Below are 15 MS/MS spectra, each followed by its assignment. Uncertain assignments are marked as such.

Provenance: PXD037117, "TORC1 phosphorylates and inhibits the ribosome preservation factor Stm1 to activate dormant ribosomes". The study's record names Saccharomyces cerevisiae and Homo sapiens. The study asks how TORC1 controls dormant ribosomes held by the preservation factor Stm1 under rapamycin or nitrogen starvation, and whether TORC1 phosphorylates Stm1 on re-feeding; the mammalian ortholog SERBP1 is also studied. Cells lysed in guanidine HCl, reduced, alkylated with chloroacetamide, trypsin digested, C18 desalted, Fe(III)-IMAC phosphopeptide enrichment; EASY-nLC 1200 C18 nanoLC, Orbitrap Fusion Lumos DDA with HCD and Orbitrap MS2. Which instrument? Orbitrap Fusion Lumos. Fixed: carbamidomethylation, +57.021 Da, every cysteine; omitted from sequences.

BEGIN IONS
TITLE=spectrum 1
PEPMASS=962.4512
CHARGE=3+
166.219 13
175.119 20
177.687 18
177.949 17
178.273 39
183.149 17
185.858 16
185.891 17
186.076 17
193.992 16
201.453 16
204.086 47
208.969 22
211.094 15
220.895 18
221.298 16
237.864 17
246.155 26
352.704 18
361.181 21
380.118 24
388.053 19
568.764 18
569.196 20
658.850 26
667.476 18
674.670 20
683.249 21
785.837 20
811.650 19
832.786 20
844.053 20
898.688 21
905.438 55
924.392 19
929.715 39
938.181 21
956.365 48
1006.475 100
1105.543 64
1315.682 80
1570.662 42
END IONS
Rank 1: no confident match

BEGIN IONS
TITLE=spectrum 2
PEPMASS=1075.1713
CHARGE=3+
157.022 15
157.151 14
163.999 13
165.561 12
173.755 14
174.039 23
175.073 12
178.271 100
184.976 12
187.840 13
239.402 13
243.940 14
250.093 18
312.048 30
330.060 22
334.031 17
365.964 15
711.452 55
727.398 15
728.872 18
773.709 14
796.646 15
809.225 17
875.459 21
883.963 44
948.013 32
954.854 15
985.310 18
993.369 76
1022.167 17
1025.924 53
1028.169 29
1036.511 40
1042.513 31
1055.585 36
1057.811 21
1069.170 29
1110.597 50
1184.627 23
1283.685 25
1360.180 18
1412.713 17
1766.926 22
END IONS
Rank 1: no reliable match

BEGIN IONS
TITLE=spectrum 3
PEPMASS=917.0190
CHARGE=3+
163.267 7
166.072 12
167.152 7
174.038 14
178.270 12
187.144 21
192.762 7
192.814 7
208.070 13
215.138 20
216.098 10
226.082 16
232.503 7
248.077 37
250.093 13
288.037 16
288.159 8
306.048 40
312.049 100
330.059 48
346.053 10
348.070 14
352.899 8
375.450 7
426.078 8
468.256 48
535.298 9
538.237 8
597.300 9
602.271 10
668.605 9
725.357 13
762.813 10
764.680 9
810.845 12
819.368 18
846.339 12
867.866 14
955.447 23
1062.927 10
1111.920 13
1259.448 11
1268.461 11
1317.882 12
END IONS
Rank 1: no reliable match

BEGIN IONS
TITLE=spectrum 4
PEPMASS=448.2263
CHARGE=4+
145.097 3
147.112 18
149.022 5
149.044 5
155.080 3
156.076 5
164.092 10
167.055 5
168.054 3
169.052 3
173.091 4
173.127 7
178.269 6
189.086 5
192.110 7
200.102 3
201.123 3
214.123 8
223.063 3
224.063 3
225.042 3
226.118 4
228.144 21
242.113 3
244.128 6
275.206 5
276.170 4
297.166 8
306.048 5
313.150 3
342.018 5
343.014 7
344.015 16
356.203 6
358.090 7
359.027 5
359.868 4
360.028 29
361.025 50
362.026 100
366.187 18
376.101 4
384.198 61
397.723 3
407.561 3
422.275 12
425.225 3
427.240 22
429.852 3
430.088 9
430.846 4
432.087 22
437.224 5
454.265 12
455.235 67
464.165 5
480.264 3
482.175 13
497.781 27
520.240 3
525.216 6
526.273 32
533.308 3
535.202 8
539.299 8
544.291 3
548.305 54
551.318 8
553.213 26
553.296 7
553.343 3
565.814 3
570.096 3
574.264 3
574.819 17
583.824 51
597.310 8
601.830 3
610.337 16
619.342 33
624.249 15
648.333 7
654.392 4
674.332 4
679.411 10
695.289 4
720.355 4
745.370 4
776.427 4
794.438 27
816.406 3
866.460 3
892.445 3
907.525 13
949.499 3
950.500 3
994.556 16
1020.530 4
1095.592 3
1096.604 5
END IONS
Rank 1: RAS(+79.97)SAAATSIDKEFKK [0.95]
Theoretical neutral mass: 1788.8771 Da | Bond coverage: 13 of 15
Fragment matches: 147.112 = y1, 275.206 = y2, 422.275 = y3, 551.318 = y4, 679.411 = y5, 794.438 = y6, 397.723 = y6²⁺, 907.525 = y7, 454.265 = y7²⁺, 994.556 = y8, 497.781 = y8²⁺, 1095.592 = y9, 548.305 = y9²⁺, 583.824 = y10²⁺, 619.342 = y11²⁺, 228.144 = b2, 482.175 = b4, 553.213 = b5, 624.249 = b6, 695.289 = b7, 533.308 = y4-H2O, 776.427 = y6-H2O, 539.299 = y9-H2O²⁺, 574.819 = y10-H2O²⁺, 610.337 = y11-H2O²⁺, 297.166 = b3-H3PO4, 384.198 = b4-H3PO4, 464.165 = b4-H2O, 455.235 = b5-H3PO4, 535.202 = b5-H2O, 526.273 = b6-H3PO4, 597.310 = b7-H3PO4, 525.216 = a5, 145.097 = internal-AT-CO, 155.080 = internal-AT-H2O, 173.091 = internal-AT, 173.127 = internal-SI-CO, 189.086 = internal-TS, 201.123 = internal-SI, 244.128 = internal-DK, 276.170 = internal-FK, 520.240 = internal-DKEF

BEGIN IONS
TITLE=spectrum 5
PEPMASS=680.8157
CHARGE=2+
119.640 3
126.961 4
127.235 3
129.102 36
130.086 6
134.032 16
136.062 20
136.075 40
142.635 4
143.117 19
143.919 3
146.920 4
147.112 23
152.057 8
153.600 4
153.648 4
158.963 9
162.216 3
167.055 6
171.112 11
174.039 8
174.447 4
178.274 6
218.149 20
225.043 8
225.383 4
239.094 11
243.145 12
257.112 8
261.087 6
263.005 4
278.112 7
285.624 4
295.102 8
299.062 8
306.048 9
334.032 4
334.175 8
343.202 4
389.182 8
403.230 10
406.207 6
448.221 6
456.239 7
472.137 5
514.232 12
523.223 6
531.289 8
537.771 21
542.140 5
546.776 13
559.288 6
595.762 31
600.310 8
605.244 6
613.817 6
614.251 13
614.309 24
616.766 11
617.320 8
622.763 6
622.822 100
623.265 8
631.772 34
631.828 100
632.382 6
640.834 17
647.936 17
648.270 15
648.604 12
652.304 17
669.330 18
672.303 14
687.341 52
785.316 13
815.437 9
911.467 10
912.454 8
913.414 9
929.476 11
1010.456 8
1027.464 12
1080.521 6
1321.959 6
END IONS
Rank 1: GLYNKSS(+79.97)QGQAK [0.80] or GLYNKS(+79.97)SQGQAK [0.20]
The peaks do not settle the modification site.
Fragment matches for the first candidate: 147.112 = y1, 218.149 = y2, 403.230 = y4, 531.289 = y5, 785.316 = y7, 913.414 = y8, 1027.464 = y9, 514.232 = y9²⁺, 595.762 = y10²⁺, 652.304 = y11²⁺, 171.112 = b2, 334.175 = b3, 448.221 = b4, 129.102 = y1-H2O, 130.086 = y1-NH3, 600.310 = y6-H3PO4, 687.341 = y7-H3PO4, 815.437 = y8-H3PO4, 929.476 = y9-H3PO4, 546.776 = y10-H3PO4²⁺, 559.288 = b5-NH3, 143.117 = a2, 631.828 = parent-H3PO4²⁺, 672.303 = parent-NH3²⁺, 243.145 = internal-NK, 278.112 = internal-YN, 406.207 = internal-YNK, 136.075 = immonium Y

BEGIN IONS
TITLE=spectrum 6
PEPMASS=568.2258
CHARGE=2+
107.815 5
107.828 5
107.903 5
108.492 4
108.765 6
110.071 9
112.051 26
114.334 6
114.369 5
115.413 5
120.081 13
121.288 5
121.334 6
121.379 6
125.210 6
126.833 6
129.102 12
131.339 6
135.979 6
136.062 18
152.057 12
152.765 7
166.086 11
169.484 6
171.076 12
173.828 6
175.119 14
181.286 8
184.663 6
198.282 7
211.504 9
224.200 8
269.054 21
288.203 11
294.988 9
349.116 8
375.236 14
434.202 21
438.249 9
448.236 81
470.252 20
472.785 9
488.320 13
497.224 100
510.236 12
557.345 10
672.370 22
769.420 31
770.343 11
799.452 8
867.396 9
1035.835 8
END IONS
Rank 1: unknown

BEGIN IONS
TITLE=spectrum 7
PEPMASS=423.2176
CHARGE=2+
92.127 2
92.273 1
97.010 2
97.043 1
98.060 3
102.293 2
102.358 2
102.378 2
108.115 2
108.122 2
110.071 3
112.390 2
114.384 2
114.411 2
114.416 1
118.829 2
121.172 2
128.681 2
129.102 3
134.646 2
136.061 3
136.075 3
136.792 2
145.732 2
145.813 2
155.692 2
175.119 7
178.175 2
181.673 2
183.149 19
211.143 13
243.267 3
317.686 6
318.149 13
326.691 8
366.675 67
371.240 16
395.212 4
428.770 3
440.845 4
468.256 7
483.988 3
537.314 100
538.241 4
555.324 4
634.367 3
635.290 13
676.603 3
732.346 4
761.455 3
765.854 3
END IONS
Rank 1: not identified

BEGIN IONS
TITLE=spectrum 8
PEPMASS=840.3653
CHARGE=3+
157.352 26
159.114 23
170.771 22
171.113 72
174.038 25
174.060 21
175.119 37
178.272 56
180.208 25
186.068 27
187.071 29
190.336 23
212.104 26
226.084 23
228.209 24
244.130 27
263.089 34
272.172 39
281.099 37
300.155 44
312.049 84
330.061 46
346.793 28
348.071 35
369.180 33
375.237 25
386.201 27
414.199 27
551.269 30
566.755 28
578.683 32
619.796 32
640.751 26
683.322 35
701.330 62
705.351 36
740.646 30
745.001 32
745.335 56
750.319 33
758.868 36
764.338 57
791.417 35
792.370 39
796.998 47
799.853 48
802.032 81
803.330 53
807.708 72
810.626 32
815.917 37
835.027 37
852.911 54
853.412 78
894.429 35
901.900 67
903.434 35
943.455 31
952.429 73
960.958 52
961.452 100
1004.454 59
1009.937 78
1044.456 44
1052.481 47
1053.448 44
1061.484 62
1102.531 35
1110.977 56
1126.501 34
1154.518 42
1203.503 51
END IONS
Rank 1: LGENSDTGFVYHSATHSSSS(+79.97)LSR [0.30] or LGENSDTGFVYHSATHSSS(+79.97)SLSR [0.25] or LGENSDTGFVYHSATHS(+79.97)SSSLSR [0.20] or LGENSDTGFVYHSATHSS(+79.97)SSLSR [0.15]
The peaks do not settle the modification site.
Fragment matches for the first candidate: 175.119 = y1, 375.237 = y3, 803.330 = y7, 750.319 = y13²⁺, 799.853 = y14²⁺, 901.900 = y16²⁺, 952.429 = y17²⁺, 1009.937 = y18²⁺, 1053.448 = y19²⁺, 740.646 = y20³⁺, 1203.503 = y22²⁺, 171.113 = b2, 300.155 = b3, 414.199 = b4, 705.351 = y7-H3PO4, 943.455 = y9-H3PO4, 551.269 = y11-H3PO4²⁺, 619.796 = y12-H3PO4²⁺, 701.330 = y13-H3PO4²⁺, 852.911 = y16-H3PO4²⁺, 903.434 = y17-H3PO4²⁺, 960.958 = y18-H3PO4²⁺, 1004.454 = y19-H3PO4²⁺, 1044.456 = y19-H2O²⁺, 1061.484 = y20-H3PO4²⁺, 1154.518 = y22-H3PO4²⁺, 386.201 = a4, 807.708 = parent-H3PO4³⁺, 187.071 = internal-GE, 853.412 = y16-H3PO4²⁺+i, 961.452 = y18-H3PO4²⁺+i

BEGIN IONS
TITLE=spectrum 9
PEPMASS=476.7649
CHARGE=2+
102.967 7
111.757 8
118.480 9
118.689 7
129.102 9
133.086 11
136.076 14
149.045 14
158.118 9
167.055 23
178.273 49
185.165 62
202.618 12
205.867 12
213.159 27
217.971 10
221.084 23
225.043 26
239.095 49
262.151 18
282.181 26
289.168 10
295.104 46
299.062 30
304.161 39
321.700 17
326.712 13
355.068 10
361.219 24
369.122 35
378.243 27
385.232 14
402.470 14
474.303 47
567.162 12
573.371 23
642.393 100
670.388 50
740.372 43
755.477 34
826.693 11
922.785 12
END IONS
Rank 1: VLS(+79.97)VLVSR [0.99]
Theoretical neutral mass: 951.5154 Da | Bond coverage: 5 of 7
Fragment matches: 262.151 = y2, 361.219 = y3, 474.303 = y4, 573.371 = y5, 740.372 = y6, 213.159 = b2, 642.393 = y6-H3PO4, 321.700 = y6-H3PO4²⁺, 755.477 = y7-H3PO4, 378.243 = y7-H3PO4²⁺, 282.181 = b3-H3PO4, 185.165 = a2

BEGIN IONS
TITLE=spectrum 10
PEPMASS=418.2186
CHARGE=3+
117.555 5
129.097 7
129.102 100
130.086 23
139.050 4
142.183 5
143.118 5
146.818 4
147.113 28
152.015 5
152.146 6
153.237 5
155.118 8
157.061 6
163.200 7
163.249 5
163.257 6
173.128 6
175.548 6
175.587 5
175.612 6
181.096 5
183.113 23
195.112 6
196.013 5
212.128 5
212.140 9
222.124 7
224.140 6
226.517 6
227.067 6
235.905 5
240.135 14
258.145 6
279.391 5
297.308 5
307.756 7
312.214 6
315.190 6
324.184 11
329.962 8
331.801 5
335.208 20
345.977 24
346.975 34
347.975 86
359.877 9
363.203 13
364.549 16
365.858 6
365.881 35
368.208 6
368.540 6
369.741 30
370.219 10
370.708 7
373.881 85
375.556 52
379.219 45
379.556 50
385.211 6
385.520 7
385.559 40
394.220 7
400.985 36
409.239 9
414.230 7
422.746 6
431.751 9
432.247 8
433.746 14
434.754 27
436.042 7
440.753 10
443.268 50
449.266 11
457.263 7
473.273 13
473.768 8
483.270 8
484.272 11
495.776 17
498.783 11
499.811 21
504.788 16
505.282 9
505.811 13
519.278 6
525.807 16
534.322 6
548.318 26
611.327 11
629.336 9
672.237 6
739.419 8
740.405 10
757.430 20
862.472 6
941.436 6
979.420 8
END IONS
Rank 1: SS(+79.97)LKQRPTQK [0.75] or S(+79.97)SLKQRPTQK [0.20]
The peaks do not settle the modification site.
Fragment matches for the first candidate: 147.113 = y1, 473.273 = y4, 315.190 = y5²⁺, 757.430 = y6, 379.219 = y6²⁺, 443.268 = y7²⁺, 499.811 = y8²⁺, 129.102 = y1-H2O, 130.086 = y1-NH3, 258.145 = y2-NH3, 739.419 = y6-H2O, 740.405 = y6-NH3, 370.219 = y6-H2O²⁺, 370.708 = y6-NH3²⁺, 434.754 = y7-NH3²⁺, 534.322 = y9-H3PO4²⁺, 157.061 = b2-H3PO4, 440.753 = b8-H3PO4²⁺, 504.788 = b9-H3PO4²⁺, 385.559 = parent-H3PO4³⁺, 483.270 = internal-QRPT, 505.282 = b9-H3PO4²⁺+i

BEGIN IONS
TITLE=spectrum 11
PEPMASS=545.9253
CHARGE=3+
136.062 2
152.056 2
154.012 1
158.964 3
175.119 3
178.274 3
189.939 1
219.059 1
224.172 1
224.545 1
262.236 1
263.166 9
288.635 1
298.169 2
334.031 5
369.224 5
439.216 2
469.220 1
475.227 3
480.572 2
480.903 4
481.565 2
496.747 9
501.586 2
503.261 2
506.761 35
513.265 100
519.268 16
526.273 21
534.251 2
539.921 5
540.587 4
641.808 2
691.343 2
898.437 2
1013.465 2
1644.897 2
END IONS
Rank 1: RVSNS(+79.97)PSSTDRPPR [0.90] or RVS(+79.97)NSPSSTDRPPR [0.10]
The peaks do not settle the modification site.
Theoretical neutral mass: 1634.7526 Da | Bond coverage: 4 of 13
Fragment matches for the first candidate: 175.119 = y1, 369.224 = y3, 263.166 = y4²⁺, 506.761 = y9²⁺, 641.808 = y12-H3PO4²⁺, 691.343 = y13-H3PO4²⁺, 526.273 = b5-H3PO4, 898.437 = b9-H3PO4, 1013.465 = b10-H3PO4, 513.265 = parent-H3PO4³⁺, 539.921 = parent-H2O³⁺

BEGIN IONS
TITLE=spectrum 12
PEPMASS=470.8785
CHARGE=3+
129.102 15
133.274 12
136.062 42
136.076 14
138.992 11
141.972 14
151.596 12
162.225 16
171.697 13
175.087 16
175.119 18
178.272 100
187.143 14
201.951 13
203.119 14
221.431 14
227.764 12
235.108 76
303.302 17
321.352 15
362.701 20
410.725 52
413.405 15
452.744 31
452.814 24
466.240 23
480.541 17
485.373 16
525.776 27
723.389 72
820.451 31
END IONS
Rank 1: unknown

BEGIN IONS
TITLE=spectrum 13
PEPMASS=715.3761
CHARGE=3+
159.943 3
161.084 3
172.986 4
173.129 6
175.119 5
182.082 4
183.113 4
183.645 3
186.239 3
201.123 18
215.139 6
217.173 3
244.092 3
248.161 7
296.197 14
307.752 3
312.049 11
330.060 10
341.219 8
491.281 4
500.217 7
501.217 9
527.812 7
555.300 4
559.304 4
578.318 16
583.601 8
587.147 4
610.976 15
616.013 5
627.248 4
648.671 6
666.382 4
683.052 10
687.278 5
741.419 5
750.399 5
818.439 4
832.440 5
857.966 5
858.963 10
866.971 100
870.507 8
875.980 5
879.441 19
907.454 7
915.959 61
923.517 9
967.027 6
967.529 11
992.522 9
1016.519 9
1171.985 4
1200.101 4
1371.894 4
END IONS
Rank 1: unidentified

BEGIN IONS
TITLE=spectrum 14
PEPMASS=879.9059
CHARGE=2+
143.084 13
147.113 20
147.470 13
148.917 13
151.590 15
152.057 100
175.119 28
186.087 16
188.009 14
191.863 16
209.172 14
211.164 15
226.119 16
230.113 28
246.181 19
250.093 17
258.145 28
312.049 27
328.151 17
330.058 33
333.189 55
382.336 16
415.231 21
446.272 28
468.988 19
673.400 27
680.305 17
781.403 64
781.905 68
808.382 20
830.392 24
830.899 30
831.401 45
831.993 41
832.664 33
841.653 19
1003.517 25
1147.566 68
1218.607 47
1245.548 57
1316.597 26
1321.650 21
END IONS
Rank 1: no confident match

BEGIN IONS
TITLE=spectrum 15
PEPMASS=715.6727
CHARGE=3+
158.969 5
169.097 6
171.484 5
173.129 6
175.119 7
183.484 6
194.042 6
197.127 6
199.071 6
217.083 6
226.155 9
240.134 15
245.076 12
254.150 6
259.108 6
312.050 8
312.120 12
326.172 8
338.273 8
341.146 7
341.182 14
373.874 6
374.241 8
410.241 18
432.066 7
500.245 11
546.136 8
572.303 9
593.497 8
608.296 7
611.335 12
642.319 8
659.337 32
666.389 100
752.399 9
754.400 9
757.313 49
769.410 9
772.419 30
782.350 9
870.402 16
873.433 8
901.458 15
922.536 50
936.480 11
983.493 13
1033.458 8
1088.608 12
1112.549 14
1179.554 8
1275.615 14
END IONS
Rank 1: unassigned